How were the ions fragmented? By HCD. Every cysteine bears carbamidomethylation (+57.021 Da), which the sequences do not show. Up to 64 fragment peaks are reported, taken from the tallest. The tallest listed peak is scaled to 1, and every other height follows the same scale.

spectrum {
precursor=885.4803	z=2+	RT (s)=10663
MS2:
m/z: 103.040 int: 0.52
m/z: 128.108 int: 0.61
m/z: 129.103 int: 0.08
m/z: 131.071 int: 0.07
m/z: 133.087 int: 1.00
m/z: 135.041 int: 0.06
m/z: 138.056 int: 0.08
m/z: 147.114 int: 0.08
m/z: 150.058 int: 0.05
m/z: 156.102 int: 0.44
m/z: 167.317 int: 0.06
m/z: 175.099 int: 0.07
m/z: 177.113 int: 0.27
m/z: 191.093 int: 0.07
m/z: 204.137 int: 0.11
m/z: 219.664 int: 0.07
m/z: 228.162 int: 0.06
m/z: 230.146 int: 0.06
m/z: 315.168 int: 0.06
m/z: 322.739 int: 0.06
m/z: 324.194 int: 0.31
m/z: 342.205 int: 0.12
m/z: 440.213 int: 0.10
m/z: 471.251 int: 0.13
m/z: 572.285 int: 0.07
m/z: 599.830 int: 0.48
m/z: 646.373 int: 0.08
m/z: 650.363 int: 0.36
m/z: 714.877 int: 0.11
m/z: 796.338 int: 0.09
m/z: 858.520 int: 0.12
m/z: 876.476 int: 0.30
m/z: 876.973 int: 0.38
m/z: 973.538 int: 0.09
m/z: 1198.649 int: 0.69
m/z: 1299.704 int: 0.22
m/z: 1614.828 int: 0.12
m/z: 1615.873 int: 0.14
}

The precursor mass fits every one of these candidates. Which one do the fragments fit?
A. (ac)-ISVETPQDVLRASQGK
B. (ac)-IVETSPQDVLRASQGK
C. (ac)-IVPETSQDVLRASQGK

Candidate A, (ac)-ISVETPQDVLRASQGK. Count of matched b and y ions: 15 for A, 10 for B and 7 for C.

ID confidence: firm
Marked peaks: 147.114: y1, 204.137: y2, 646.373: y6, 858.520: y8, 973.538: y9, 1198.649: y11, 599.830: y11++, 1299.704: y12, 650.363: y12++, 714.877: y13++, 1614.828: y15, 156.102: b1, 342.205: b3, 471.251: b4, 572.285: b5, 129.103: y1-H2O, 315.168: y3-NH3, 324.194: b3-H2O, 128.108: a1, 876.476: precursor-H2O++, 876.973: precursor-NH3++, 440.213: internal PQDV